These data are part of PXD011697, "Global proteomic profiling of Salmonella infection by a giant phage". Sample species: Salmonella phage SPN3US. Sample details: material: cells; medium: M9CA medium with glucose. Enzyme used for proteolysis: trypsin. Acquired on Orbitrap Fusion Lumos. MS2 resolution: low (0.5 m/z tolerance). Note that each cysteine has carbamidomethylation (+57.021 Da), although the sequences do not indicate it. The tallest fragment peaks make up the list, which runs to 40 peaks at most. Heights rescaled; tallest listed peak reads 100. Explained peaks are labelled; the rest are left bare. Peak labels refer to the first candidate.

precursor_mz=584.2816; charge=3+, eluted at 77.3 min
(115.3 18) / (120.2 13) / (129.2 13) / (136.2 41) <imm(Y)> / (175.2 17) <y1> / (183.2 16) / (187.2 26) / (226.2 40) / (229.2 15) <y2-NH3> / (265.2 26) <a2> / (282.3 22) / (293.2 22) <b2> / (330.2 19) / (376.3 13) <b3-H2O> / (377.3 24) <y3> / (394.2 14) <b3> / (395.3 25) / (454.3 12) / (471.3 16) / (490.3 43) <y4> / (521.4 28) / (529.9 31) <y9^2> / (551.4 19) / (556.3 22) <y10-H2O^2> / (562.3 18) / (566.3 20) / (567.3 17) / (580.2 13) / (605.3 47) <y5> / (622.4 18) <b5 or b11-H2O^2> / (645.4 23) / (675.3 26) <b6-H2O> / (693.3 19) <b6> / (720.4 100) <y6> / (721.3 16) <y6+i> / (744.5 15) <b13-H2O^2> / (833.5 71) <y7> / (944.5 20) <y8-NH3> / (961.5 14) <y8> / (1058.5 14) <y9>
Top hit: YETIDAPQIDDLMAR
Match probability: 99%
Other candidates: none found
Calculated mass: 1749.8244 Da
Precursor mass error: -0.8 ppm
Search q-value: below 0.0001
Observed mass: 1749.823 Da
Stretches of unproven order: Y1-E2, I4-A6, M13-A14